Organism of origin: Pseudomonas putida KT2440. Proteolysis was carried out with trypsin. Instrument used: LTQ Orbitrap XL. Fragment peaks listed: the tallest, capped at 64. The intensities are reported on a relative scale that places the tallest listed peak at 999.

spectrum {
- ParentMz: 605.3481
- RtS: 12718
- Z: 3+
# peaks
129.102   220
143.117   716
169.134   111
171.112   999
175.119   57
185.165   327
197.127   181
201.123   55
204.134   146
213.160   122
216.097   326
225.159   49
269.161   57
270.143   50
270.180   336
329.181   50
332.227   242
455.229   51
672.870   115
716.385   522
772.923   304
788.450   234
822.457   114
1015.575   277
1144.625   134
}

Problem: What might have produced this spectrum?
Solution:
  VAVISSLENIEDIVKGK (confidence 0.99)

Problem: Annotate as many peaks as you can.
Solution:
- 171.112: b(2)
- 143.117: a(2)
- 716.385: y(13)^2
- 270.180: b(3)
- 185.165: int. VI-CO
- 772.923: y(14)^2
- 1015.575: y(9)
- 332.227: y(3)
- 788.450: y(7)
- 129.102: y(1)-H2O
- 204.134: y(2)
- 1144.625: y(10)
- 213.160: int. VI
- 672.870: y(12)^2
- 822.457: y(15)^2
- 201.123: int. IS